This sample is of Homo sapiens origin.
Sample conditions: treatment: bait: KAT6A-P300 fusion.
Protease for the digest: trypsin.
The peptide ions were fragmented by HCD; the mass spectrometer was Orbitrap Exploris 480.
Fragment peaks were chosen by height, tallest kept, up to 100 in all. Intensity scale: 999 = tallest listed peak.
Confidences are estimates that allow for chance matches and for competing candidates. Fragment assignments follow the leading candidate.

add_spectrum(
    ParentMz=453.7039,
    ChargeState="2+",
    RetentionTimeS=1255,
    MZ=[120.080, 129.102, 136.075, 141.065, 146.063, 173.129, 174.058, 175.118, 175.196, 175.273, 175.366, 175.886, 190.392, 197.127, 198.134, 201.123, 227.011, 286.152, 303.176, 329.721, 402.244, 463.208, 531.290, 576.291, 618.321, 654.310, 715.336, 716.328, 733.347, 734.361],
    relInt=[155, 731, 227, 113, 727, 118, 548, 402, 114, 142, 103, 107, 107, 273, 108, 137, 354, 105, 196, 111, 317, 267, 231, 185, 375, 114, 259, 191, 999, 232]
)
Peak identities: y1 +R 175.118, y2 +Q 303.176, y3 +V 402.244, y4 +E 531.290, y5 +S 618.321, y6 +D 733.347, b1 +[+42.0106]-M 174.058, y2-17 286.152, y6-18 715.336, y6-17 716.328, a1 146.063
Candidate peptides:
1. [+42.0106]-MDSEVQR [0.99]
Mods: acetylation on the N-terminus
Intensity explained: 54%
Backbone bonds with an ion: 6 of 6
Source protein: Anaphase-promoting complex subunit 13 (ANAPC13, Q9BS18)
Residues whose order the peaks leave open: none